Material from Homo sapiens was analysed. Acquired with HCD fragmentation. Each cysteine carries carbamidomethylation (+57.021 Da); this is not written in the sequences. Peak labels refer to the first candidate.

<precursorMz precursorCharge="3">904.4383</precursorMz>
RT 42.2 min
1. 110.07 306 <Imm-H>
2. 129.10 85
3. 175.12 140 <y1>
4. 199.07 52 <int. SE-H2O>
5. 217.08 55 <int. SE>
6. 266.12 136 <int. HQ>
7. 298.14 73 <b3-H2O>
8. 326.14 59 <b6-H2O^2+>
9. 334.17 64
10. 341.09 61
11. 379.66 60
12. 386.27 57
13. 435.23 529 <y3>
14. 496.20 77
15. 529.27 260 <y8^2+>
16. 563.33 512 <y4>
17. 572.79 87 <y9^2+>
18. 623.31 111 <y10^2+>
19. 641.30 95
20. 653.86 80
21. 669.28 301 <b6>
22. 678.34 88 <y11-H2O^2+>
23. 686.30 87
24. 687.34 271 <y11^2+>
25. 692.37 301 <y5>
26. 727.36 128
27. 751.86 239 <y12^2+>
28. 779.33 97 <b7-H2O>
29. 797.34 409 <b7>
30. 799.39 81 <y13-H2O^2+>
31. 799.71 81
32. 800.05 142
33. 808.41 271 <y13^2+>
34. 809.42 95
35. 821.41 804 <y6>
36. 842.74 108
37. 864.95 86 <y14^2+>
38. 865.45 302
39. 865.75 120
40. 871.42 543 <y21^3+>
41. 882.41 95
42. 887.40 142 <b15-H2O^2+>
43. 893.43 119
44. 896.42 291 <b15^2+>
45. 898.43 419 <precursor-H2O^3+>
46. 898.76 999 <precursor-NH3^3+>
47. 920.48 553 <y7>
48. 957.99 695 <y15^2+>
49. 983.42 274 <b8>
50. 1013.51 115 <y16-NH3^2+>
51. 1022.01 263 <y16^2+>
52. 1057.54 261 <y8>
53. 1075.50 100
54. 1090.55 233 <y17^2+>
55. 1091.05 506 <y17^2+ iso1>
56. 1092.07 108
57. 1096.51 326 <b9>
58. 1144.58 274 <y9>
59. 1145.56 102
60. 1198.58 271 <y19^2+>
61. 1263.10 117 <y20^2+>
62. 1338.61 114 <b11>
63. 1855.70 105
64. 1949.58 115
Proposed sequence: VSESEHQWLLEQTSHVEEKPYR (prob. 99%)
Molecular formula: C119H179N33O40
Theoretical neutral mass: 2710.2987 Da
Mass error: -2.1 ppm
Source protein: Alpha/beta-tubulin-N-acetyltransferase 9 (NAT9, Q9BTE0)
Position in protein: 179-200
Taxon: Homo sapiens
Precursor neutral mass: 2710.293 Da